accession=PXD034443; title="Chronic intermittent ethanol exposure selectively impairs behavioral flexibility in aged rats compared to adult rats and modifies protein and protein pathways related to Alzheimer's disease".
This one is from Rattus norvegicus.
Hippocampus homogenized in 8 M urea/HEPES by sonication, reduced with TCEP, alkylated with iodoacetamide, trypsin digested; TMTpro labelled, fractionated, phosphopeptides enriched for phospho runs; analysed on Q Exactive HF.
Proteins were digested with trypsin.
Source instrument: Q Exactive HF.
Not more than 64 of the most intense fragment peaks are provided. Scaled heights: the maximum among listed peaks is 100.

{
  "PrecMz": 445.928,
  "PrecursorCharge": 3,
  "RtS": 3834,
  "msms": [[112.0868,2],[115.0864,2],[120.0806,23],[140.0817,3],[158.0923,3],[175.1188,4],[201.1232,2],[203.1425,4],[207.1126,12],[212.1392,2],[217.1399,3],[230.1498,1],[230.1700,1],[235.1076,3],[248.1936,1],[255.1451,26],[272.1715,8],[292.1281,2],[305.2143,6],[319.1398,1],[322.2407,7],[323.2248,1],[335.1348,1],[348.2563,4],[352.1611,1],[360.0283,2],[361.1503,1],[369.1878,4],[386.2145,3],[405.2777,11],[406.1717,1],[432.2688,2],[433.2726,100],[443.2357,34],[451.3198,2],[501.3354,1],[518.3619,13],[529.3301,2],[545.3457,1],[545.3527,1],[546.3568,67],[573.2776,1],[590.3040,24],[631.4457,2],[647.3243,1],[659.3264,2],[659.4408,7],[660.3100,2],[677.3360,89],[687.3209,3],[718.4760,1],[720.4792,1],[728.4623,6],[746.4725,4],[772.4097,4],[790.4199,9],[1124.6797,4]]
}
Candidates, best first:
1) [+304.2071]-QLLSFGNPR, confident, 99%
Monoisotopic mass: 1334.7631 Da | Explained intensity: 90% | Backbone bonds with an ion: 8 of 8 | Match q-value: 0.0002 | Species: Rattus norvegicus | Residues the ladder does not order: none
Explained peaks: 433.2726 (b1); 677.3360 (y6); 546.3568 (b2); 443.2357 (y4); 255.1451 (y2-NH3); 590.3040 (y5); 120.0806 (imm F); 518.3619 (a2); 207.1126 (int. SF-CO); 405.2777 (a1); 790.4199 (y7); 272.1715 (y2); 659.4408 (b3); 305.2143 (cleaved tag); 728.4623 (b4-H2O); 175.1188 (y1); 746.4725 (b4); 772.4097 (y7-H2O); 369.1878 (y3-NH3); 235.1076 (int. SF); 386.2145 (y3); 158.0923 (y1-NH3); 529.3301 (b2-NH3); 292.1281 (int. SFG); 659.3264 (y6-H2O); 660.3100 (y6-NH3); 201.1232 (int. LS); 631.4457 (a3); 112.0868 (imm R-NH3); 718.4760 (a4); 406.1717 (int. SFGN); 319.1398 (int. FGN); 573.2776 (y5-NH3)